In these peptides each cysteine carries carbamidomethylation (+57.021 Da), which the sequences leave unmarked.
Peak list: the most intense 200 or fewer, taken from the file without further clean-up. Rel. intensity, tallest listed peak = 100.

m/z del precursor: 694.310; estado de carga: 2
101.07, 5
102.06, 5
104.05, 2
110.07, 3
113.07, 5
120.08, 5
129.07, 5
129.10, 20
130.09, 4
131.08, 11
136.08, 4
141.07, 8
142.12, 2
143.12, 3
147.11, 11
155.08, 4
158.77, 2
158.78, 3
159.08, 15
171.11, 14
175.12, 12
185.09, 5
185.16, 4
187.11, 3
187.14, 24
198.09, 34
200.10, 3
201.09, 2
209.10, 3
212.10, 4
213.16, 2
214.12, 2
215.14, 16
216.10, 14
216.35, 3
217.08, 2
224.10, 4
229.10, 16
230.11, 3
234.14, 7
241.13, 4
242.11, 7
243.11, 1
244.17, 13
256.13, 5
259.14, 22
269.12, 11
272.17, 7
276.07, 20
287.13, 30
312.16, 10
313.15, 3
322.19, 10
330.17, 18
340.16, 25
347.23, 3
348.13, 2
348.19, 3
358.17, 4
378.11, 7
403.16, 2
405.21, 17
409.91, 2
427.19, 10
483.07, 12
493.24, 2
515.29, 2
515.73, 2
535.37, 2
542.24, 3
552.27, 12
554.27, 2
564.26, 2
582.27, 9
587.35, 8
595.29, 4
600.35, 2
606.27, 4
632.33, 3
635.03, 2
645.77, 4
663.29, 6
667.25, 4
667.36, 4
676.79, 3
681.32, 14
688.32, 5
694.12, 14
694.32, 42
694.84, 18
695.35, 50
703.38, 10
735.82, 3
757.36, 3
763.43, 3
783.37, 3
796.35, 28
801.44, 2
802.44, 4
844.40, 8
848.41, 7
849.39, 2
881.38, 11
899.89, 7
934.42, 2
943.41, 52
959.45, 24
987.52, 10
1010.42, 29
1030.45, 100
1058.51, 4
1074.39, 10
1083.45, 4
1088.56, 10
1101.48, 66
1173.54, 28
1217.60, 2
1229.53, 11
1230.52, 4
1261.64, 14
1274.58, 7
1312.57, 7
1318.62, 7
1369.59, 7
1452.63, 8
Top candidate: GTGAASFDEFGNSK
Assignment confidence: confident, 99%
Runners-up: none
Modifications: none; Monoisotopic mass: 1386.6052 Da; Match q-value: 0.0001; Protein: Transcription initiation factor IIB (GTF2B, Q00403); Location: 87-100; Taxon: Homo sapiens; Precursor neutral mass: 1386.605 Da; Residues the ladder does not order: G1-T2
Identified fragments: 101.07 is GA-CO internal; 102.06 is immonium E; 120.08 is immonium F; 129.07 is GA internal; 129.10 is y1-H2O; 130.09 is y1-NH3; 131.08 is a2; 141.07 is b2-H2O; 147.11 is y1; 159.08 is b2; 198.09 is b3-H2O; 200.10 is GAA internal; 212.10 is TGA-H2O internal; 216.10 is b3; 230.11 is TGA internal; 234.14 is y2; 259.14 is a4; 269.12 is b4-H2O; 287.13 is b4; 330.17 is y3-H2O; 340.16 is b5-H2O; 348.19 is y3; 358.17 is b5; 405.21 is y4; 427.19 is b6-H2O; 515.73 is y9²⁺; 542.24 is y10-H2O²⁺; 552.27 is y5; 606.27 is y12-H2O²⁺; 681.32 is y6; 796.35 is y7; 943.41 is y8; 1030.45 is y9; 1101.48 is y10; 1229.53 is y12; 1312.57 is y13-H2O

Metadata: Sample organism: Homo sapiens. Experimental condition: strain: HCT116; material: cells; treatment: DSP crosslinking; extract: immunoprecipitation, on-bead tryptic digest. Digestion: trypsin. Data were collected on Q Exactive Plus. Fragment m/z values are singly charged equivalents where a charge could be assigned, and as recorded otherwise.